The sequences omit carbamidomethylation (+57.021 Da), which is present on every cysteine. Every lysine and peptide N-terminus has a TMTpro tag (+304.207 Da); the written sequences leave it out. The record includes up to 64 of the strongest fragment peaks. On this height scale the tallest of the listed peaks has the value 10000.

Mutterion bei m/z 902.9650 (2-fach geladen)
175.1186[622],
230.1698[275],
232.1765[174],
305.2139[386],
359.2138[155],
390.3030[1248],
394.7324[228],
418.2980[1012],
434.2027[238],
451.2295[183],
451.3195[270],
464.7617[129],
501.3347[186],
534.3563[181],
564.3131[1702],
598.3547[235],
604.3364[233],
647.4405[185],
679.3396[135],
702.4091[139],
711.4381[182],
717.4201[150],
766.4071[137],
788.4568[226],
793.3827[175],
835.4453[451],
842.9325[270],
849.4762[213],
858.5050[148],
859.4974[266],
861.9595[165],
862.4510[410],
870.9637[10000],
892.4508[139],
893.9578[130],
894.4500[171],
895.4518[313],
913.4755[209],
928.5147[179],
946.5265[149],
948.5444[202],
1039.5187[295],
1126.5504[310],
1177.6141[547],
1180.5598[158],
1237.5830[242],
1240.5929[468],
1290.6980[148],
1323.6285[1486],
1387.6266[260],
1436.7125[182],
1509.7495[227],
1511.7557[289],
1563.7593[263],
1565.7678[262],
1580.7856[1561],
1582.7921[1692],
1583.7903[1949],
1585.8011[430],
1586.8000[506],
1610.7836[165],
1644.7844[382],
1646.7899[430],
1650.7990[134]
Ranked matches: {"IM(+15.99)NSFVNDIFER": "99%"}
Modifications: oxidation on M2
Chemical formula: C74[13C]7H126N18[15N]2O24S
Mass error: +0.2 ppm
Explained intensity: 60%
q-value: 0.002
Neutral mass: 1803.915 Da
Residues whose order the peaks leave open: F10-E11
Peaks accounted for: 175.1186 = y1; 451.2295 = y3; 564.3131 = y4; 679.3396 = y5; 793.3827 = y6; 892.4508 = y7; 1039.5187 = y8; 1126.5504 = y9; 1240.5929 = y10; 1387.6266 = y11; 418.2980 = b1; 766.4071 = b4; 913.4755 = b5; 434.2027 = y3-NH3; 1323.6285 = y11-CH4SO; 501.3347 = b2-CH4SO; 702.4091 = b4-CH4SO; 849.4762 = b5-CH4SO; 948.5444 = b6-CH4SO; 1177.6141 = b8-CH4SO; 1290.6980 = b9-CH4SO; 390.3030 = a1; 870.9637 = p-CH4SO++; 893.9578 = p-H2O++; 894.4500 = p-NH3++; 305.2139 = intact tag

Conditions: The sample was taken from Homo sapiens. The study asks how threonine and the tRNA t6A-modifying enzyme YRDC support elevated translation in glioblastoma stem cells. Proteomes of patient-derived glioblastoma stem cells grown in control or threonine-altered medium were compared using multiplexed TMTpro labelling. Conditions of this sample: strain: GSC456; material: glioblastoma stem cells; health: glioblastoma; fraction: 04. Protease used: trypsin. Tandem mass spectra were obtained on Orbitrap Fusion Lumos by means of HCD fragmentation.